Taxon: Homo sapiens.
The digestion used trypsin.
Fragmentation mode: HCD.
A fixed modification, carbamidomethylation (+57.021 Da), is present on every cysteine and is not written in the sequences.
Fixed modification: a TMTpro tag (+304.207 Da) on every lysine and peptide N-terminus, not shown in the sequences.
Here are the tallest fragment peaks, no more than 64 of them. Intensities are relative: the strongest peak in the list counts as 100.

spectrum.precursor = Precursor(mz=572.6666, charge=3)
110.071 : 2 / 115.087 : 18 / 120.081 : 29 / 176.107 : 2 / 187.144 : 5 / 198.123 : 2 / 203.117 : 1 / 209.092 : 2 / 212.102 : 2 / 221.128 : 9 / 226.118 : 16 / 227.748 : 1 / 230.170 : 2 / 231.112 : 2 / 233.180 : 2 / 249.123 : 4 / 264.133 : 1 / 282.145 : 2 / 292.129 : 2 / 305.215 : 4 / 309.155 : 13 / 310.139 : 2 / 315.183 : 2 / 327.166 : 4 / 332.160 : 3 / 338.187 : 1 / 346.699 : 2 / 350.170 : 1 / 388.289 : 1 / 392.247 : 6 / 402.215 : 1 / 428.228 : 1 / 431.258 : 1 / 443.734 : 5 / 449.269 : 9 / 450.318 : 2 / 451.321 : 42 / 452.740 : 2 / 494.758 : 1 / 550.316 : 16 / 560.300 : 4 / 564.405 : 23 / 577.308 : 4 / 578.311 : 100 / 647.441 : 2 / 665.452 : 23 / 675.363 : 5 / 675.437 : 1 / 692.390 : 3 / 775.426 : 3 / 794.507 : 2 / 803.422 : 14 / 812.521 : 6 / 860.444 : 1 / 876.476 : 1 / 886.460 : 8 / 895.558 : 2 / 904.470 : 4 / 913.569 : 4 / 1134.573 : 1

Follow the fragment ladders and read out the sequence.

With m/z 572.6666 and charge 3+, the precursor has a neutral mass of 1714.978 Da.

y ladder, starting at 19.018 for water plus a proton, read from the C-terminus:
y1 451.321: +432.303 = K(+304.21)
y2 564.405: +113.084 = L/I
y3 665.452: +101.047 = T
y4 812.521: +147.069 = F
y5 913.569: +101.048 = T
From the last y ion to the intact peptide (MH+): 802.42 = an unread stretch

b series, N-terminal residue first, counted from a proton (1.007):
b1 392.247: +391.240 = S with the terminal +304.21
b2 449.269: +57.022 = G
b3 578.311: +129.042 = E
b4 675.363: +97.052 = P
b5 803.422: +128.059 = Q
b6 904.470: +101.048 = T

We match the spectrum to SGEPQTFTLK, calculated mass 1714.975 Da. Telling L from I takes more than these masses.

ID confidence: firm, 99%
Annotated peaks: 120.081 -> immonium F, 198.123 -> internal PQ-CO, 221.128 -> internal TF-CO, 226.118 -> internal PQ, 231.112 -> internal TF-H2O, 249.123 -> internal TF, 305.215 -> tag ion, 309.155 -> internal PQT-H2O, 327.166 -> internal PQT, 332.160 -> internal TFT-H2O, 350.170 -> internal TFT, 392.247 -> b1, 431.258 -> b2-H2O, 449.269 -> b2, 451.321 -> y1, 550.316 -> a3, 560.300 -> b3-H2O, 564.405 -> y2, 578.311 -> b3, 647.441 -> y3-H2O, 665.452 -> y3, 675.363 -> b4, 775.426 -> a5, 794.507 -> y4-H2O, 803.422 -> b5, 812.521 -> y4, 876.476 -> a6, 886.460 -> b6-H2O, 895.558 -> y5-H2O, 904.470 -> b6, 913.569 -> y5, 1134.573 -> b8-H2O